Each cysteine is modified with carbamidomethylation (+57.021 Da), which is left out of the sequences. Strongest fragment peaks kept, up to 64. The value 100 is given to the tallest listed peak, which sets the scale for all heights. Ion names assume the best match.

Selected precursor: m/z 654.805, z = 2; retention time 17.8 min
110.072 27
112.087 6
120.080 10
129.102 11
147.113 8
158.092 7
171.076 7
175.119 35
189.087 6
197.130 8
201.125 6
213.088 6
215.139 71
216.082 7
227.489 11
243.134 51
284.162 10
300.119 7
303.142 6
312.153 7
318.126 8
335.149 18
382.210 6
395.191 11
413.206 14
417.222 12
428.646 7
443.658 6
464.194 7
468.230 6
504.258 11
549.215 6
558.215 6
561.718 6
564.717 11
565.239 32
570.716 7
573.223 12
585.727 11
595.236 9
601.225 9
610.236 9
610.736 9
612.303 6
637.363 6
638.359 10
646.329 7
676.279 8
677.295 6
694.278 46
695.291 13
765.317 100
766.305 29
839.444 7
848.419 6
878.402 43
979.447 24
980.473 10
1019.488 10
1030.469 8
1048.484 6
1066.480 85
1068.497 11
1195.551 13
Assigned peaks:
765.32	y6
1066.48	y9
215.14	a2
243.13	b2
694.28	y5
878.40	y7
175.12	y1
565.24	y4
979.45	y8
335.15	y2
413.21	b4-H2O
318.13	y2-NH3
171.08	internal ST-H2O
158.09	y1-NH3
464.19	y3
312.15	b3-H2O
112.09	Imm-R-NH3
189.09	internal ST
Rank 1: LESTLAETECR
Reliability: 0.99
Mods: only the fixed ones
Elemental formula: C52H89N15O22S
Monoisotopic mass: 1307.6027 Da
Explained intensity: 57%
Backbone bonds with an ion: 9 of 10
Specificity: one end was not made by the enzyme

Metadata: organism=Bos taurus. Recorded for this sample: strain: Holstein; material: rumen epithelium. Digestion of the proteins employed trypsin. Measured on Q Exactive HF (HCD).